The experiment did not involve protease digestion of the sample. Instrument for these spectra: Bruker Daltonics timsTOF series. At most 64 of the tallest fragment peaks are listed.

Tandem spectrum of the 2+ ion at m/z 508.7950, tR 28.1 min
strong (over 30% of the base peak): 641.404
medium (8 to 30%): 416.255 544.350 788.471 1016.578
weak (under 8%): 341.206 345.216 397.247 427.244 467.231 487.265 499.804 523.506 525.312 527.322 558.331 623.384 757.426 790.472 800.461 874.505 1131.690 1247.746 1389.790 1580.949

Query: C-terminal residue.
Arginine (R)

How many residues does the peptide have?
The peptide has 9 residues.

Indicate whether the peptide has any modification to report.
No, none to report.

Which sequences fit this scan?
- DLFPKALGR [very high, 99%]

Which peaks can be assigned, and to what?
345.216 -> y3 | 416.255 -> y4 | 527.322 -> y5-NH3 | 544.350 -> y5 | 641.404 -> y6 | 788.471 -> y7 | 1016.578 -> precursor

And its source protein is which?
Dysferlin (DYSF, O75923), residues 1788 to 1796.

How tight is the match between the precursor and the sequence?
Theory gives m/z 508.7980; the error is then -5.9 ppm.

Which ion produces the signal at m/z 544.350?
m/z 544.350 is due to y5, that is, the last 5 residues (KALGR), charge 1+.